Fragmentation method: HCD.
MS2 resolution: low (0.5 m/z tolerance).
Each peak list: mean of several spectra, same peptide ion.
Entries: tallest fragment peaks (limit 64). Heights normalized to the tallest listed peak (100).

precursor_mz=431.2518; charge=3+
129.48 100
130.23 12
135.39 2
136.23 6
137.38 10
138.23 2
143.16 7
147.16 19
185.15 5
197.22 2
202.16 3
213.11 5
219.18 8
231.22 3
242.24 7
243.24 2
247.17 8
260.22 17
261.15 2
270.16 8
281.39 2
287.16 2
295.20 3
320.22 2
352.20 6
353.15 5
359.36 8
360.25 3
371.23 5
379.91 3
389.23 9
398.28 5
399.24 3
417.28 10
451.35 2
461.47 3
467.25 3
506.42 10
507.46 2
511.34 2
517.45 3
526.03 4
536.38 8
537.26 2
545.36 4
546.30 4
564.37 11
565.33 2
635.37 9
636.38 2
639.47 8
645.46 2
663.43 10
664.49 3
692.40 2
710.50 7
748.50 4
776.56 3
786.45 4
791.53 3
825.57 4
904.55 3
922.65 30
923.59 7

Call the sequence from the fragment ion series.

The uncharged mass of the precursor at m/z 431.2518 (3+) is 1290.734 Da.

y series, C-terminal residue first, counted from water plus a proton (19.018):
y1 147.16: +128.14 = K/Q
y2 260.22: +113.06 = L/I
y3 359.36: +99.14 = V
y4 506.42: +147.06 = F
y6 710.50: +204.08 = a mass that would fit C + T, or F + G, or G + M(+15.99)
y7 825.57: +115.07 = D
y8 922.65: +97.08 = P
From the last y ion to the whole peptide (MH+): 369.09 = an unresolved gap

Series: b; read from: N-terminus; start: a proton (1.007):
b(n) 639.47: +638.46 = an unresolved gap
b(n) 786.45: +146.98 = F

Joining the ladders at b 639.47 and y 710.50: 57.22 = G

So far the sequence reads <gap 369.09>PDGFFVL(K/Q), with masses in place of the unread parts. Read L as L or I.

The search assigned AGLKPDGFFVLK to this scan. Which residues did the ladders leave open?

369.09 Da is AGLK, whose residues add up to 369.238.
Total: 1290.734 Da calculated, 1290.734 Da from the precursor.

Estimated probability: 99%
Fragment annotation: y1 at 147.16 | y2 at 260.22 | b7^2+ at 320.22 | y3 at 359.36 | y4 at 506.42 | y4 isotope at 507.46 | y9^2+ at 526.03 | b6-H2O or b11-H2O^2+ at 564.37 | b7 at 639.47 | y6 at 710.50 | b8 at 786.45 | y7 at 825.57 | y8-H2O at 904.55 | y8 at 922.65 | y8 isotope at 923.59